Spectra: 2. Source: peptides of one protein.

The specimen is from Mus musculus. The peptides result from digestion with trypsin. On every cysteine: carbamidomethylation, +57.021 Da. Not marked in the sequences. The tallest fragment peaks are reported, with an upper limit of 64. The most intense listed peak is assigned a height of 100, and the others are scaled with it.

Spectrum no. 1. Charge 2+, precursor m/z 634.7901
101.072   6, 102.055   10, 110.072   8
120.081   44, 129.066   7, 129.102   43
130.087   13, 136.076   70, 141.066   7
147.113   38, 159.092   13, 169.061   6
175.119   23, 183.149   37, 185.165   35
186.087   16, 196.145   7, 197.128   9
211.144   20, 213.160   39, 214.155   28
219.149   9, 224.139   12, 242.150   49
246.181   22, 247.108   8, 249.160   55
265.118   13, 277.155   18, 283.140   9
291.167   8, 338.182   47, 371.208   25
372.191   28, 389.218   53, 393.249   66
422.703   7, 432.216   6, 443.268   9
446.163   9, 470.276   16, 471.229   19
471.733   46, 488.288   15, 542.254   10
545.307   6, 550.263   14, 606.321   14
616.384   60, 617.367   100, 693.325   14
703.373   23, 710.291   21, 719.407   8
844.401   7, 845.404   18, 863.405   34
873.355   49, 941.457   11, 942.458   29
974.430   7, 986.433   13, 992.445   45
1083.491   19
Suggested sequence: ANPLYCPDYR
P(correct): 99%
Runners-up: none close
Ion assignments: imm. Y 136.076, y_6 873.355, y_2 338.182, y_1 175.119, y_5 710.291, y_8 1083.491, b_2 186.087, y_4 550.263, y_7 986.433, y_8^2 542.254, b_3 283.140, b_2-NH3 169.061

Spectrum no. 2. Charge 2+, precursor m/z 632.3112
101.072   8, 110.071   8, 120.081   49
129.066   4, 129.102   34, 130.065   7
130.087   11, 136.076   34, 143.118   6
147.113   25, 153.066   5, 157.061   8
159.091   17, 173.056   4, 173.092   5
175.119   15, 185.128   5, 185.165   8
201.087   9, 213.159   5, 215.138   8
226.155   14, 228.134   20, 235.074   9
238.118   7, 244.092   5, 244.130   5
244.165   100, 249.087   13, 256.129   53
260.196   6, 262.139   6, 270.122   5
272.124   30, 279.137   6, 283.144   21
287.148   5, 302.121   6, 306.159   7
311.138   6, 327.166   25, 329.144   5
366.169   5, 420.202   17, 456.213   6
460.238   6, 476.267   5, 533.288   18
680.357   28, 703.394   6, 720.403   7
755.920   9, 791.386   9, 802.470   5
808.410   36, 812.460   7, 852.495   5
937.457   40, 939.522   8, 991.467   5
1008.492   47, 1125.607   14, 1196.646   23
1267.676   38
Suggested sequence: [Formyl]-QVAEQFLNMR
P(correct): 90%
Runners-up: none close
Ion assignments: b_2 256.129, imm. F 120.081, y_8 1008.492, y_7 937.457, y_6 808.410, y_5 680.357, b_3 327.166, a_2 228.134, y_4 533.288, y_3 420.202, y_1 175.119, y_6-NH3 791.386, int(AE) 201.087, b_1 157.061, imm. Q 101.072, b_2-H2O 238.118, y_2 306.159, int(AEQ-H2O) 311.138, b_4 456.213, int(AE-CO) 173.092, int(AEQ) 329.144, y_8-NH3 991.467, a_1 129.066

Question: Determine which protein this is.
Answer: Cytochrome b-c1 complex subunit 2, mitochondrial (Uqcrc2, Q9DB77).

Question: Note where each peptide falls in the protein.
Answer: ANPLYCPDYR (187-196), QVAEQFLNMR (232-241).

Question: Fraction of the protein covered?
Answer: 20 of 453 amino acid residues (4%).